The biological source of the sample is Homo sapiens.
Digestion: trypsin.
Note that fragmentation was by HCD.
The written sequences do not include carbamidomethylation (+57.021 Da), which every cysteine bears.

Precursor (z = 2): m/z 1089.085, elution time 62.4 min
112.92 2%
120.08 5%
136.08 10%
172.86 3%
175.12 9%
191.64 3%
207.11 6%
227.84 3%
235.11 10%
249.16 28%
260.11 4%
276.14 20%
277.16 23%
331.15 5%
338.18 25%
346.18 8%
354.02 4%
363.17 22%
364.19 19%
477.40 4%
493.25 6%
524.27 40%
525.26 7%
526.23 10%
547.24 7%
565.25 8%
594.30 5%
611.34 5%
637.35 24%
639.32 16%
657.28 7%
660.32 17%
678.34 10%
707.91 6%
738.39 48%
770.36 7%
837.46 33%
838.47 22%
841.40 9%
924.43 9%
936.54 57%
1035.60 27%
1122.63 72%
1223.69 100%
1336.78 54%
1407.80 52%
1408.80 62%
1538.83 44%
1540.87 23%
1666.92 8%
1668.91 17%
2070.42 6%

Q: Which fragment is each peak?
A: y(1) +R at 175.12; y(2) +Y at 338.18; y(3) +W at 524.27; y(4) +L at 637.35; y(5) +T at 738.39; y(6) +V at 837.46; y(7) +V at 936.54; y(8) +V at 1035.60; y(9) +S at 1122.63; y(10) +T at 1223.69; y(11) +L at 1336.78; y(12) +A at 1407.80; y(13) +M at 1538.83; y(14) +Q at 1666.92; b(2) +IY at 277.16; b(3) +S at 364.19; b(5) +FQ at 639.32; b(6) +M at 770.36; b(7) +A at 841.40; b(3)-H2O at 346.18; b(4)-H2O at 493.25; a(2) at 249.16; internal-SF-CO at 207.11; internal-SF at 235.11; internal-QM at 260.11; internal-FQ at 276.14; internal-QMA at 331.15; internal-SFQ at 363.17; internal-YSFQ at 526.23; imm. F at 120.08; imm. Y at 136.08; y(12) M+1 at 1408.80

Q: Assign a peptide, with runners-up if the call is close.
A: IYSFQMALTSVVVTLWYR
Reliability: 99%

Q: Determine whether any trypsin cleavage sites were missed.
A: No.

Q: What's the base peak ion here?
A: m/z 1223.69 is assigned as y(10), that is, the last 10 residues (TSVVVTLWYR), charge 1+.